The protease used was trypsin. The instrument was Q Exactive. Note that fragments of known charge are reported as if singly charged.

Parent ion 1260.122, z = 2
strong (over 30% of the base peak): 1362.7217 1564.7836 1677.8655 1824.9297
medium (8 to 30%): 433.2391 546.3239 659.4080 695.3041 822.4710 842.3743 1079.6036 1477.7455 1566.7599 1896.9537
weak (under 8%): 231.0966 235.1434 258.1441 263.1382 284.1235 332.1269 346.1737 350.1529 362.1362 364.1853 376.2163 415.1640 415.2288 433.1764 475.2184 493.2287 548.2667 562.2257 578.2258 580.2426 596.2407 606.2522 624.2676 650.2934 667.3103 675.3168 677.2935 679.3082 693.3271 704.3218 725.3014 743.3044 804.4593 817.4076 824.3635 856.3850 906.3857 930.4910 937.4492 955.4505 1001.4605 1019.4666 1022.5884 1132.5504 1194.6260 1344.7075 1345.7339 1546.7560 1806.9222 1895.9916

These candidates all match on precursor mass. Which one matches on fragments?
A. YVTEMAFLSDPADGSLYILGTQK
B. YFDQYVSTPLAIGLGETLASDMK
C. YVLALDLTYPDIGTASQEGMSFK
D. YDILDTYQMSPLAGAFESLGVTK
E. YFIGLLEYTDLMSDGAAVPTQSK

(A)

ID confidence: secure, 99%
Assignments: 231.0966 int(TE), 235.1434 a2, 258.1441 y2-NH3, 263.1382 b2, 284.1235 int(DPA), 332.1269 int(EMA), 346.1737 b3-H2O, 350.1529 int(MAF), 362.1362 int(TEM), 364.1853 b3, 376.2163 y3, 415.2288 y4-H2O, 433.1764 int(TEMA), 433.2391 y4, 475.2184 b4-H2O, 493.2287 b4, 546.3239 y5, 606.2522 b5-H2O, 624.2676 b5, 659.4080 y6, 667.3103 a6, 677.2935 b6-H2O, 695.3041 b6, 804.4593 y7-H2O, 822.4710 y7, 824.3635 b7-H2O, 842.3743 b7, 937.4492 b8-H2O, 955.4505 b8, 1022.5884 y9, 1079.6036 y10, 1194.6260 y11, 1344.7075 y13-H2O, 1362.7217 y13, 1477.7455 y14, 1546.7560 y15-H2O, 1564.7836 y15, 1677.8655 y16, 1806.9222 y17-H2O, 1824.9297 y17, 1895.9916 y18